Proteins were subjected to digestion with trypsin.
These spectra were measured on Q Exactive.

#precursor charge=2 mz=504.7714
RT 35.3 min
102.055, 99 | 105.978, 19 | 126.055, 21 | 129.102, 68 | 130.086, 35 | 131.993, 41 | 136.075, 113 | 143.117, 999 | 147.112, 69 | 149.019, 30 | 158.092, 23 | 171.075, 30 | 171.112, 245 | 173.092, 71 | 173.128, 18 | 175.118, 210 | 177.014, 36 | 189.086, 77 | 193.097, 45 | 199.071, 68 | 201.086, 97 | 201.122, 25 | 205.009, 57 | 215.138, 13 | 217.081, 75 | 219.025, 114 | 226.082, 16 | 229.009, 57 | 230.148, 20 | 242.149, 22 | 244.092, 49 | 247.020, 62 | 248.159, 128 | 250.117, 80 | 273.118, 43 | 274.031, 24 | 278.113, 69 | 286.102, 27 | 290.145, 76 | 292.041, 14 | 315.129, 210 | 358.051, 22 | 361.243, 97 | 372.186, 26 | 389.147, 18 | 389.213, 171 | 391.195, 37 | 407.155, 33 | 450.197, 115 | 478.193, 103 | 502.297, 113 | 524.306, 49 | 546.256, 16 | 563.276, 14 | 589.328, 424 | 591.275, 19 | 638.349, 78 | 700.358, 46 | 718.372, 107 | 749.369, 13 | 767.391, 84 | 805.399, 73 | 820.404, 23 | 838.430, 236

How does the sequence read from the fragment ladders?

In neutral form, the 2+ precursor at m/z 504.7714 has a mass of 1007.528 Da.

y-ion series, C-terminus onward, starting at 19.018 (water plus a proton):
y1 147.112: +128.094 = K
y2 248.159: +101.047 = T
y3 361.243: +113.084 = L/I
y4 524.306: +163.063 = Y
y5 638.349: +114.043 = N
y6 767.391: +129.042 = E
y7 838.430: +71.039 = A
Subtracting the last y ion from MH+: 170.11 = a mass that would fit A + V, or G + L/I

We read the b series from the N-terminus, starting from a proton (1.007):
b2 171.112: +170.105 = a mass that would fit A + V, or G + L/I
b3 242.149: +71.037 = A

Sequence with mass gaps: [170.105]AENYLTK. I and L are not distinguished.

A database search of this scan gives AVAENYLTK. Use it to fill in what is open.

170.105 = AV (calculated 170.106)
Total: 1007.529 Da calculated, 1007.528 Da from the precursor.

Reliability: 0.99
Peak identities:
mz,ion
102.06,imm E
129.10,y1-18
130.09,y1-17
136.08,imm Y
143.12,a2
147.11,y1
171.11,b2
173.09,int(AE-28)
201.09,int(AE)
215.14,int(LT)
226.08,int(EN-18)
230.15,y2-18
242.15,b3
244.09,int(EN)
248.16,y2
250.12,int(NY-28)
278.11,int(NY)
315.13,int(AEN)
361.24,y3
389.15,int(ENY-18)
391.20,int(NYL)
407.16,int(ENY)
478.19,int(AENY)
524.31,y4
638.35,y5
767.39,y6
838.43,y7